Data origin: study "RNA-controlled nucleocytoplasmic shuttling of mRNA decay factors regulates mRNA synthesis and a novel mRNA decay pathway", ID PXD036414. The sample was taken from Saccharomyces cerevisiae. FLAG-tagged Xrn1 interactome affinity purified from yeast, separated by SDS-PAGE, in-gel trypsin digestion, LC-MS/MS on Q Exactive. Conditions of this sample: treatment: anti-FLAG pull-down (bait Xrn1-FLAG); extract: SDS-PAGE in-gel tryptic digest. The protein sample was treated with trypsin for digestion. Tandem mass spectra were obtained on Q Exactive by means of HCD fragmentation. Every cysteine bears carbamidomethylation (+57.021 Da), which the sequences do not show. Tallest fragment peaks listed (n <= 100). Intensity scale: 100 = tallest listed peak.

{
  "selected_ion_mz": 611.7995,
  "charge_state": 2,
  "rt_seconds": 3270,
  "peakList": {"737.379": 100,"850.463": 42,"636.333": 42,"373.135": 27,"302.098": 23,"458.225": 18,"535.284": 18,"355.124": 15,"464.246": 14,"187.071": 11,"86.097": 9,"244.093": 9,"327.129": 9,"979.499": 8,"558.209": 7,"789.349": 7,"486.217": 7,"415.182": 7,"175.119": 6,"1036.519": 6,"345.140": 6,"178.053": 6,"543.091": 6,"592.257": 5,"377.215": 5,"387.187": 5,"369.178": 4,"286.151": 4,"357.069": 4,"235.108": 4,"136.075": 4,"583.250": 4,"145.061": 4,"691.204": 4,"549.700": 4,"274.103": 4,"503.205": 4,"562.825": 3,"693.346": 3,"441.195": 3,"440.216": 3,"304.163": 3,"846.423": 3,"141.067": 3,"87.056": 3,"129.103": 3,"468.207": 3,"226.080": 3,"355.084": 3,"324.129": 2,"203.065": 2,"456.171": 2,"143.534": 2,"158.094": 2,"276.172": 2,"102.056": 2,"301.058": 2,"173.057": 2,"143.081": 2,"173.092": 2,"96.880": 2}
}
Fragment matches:
m/z 86.10: Imm-L/I
m/z 102.06: Imm-E
m/z 145.06: int N[Deamidated]G-CO
m/z 158.09: y1-NH3
m/z 173.06: int N[Deamidated]G
m/z 173.09: int TA
m/z 175.12: y1
m/z 187.07: b2
m/z 226.08: b3-H2O
m/z 244.09: b3
m/z 276.17: y2
m/z 302.10: int N[Deamidated]GE
m/z 345.14: a4
m/z 355.12: b4-H2O
m/z 373.14: b4
m/z 377.22: y3
m/z 415.18: int N[Deamidated]GEI
m/z 458.23: a5
m/z 464.25: y4
m/z 468.21: b5-H2O
m/z 486.22: b5
m/z 535.28: y5
m/z 636.33: y6
m/z 737.38: y7
m/z 850.46: y8
m/z 979.50: y9
m/z 1036.52: y10
Match: AN[Deamidated]GEITTASTTR
Probability correct: 99%
Mods: deamidation on N2
Chemical formula: C48H83N15O22
Theoretical neutral mass: 1221.5837 Da
Precursor mass error: +0.6 ppm
Explained intensity: 75%
Cleavages seen: 10 of 11
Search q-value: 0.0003
Organism: Saccharomyces cerevisiae
Neutral mass: 1221.584 Da